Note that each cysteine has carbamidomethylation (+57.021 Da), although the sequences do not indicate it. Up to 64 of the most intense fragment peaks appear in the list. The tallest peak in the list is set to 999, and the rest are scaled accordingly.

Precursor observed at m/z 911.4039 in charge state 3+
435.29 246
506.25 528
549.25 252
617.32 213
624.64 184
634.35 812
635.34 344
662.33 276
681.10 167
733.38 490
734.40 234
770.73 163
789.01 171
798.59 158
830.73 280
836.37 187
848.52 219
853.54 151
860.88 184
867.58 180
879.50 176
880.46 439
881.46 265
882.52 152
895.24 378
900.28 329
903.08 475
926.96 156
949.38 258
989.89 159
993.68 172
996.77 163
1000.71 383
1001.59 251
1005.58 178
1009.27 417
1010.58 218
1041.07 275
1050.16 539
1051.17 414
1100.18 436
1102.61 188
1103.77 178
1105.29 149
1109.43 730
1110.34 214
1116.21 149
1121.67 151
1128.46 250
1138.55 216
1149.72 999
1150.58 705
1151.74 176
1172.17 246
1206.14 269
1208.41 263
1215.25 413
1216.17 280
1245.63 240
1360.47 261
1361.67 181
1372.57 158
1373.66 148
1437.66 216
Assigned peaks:
435.29,y3
506.25,y4
634.35,y5
733.38,y6
880.46,y7
1138.55,y9
1372.57,y11
1116.21,y19++
617.32,b6
1360.47,b13
681.10,b13++
926.96,b17++
1000.71,b18++
1050.16,b19++
1149.72,b21++
1215.25,b22++
789.01,b15-H2O++
853.54,b16-H2O++
1041.07,b19-H2O++
1206.14,b22-H2O++
635.34,y5 13C
734.40,y6 13C
881.46,y7 13C
1361.67,b13 13C
1373.66,y11 13C
Likeliest peptide: TISEADTDGDNQISFEEFVQAMER
Confidence: 99%
Modifications: none
Molecular formula: C114H174N30O46S
Theoretical neutral mass: 2731.1919 Da
Intensity explained: 44%
Bonds covered: 10 of 23

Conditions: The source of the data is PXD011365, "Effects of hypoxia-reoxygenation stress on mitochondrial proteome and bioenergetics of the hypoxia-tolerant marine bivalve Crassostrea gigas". Taxonomy: Magallana gigas. Sample details: material: gill mitochondria; extract: phosphoprotein-enriched mitochondrial proteins. The protease used was trypsin. Fragments were measured at unit resolution, so match them within 0.5 m/z.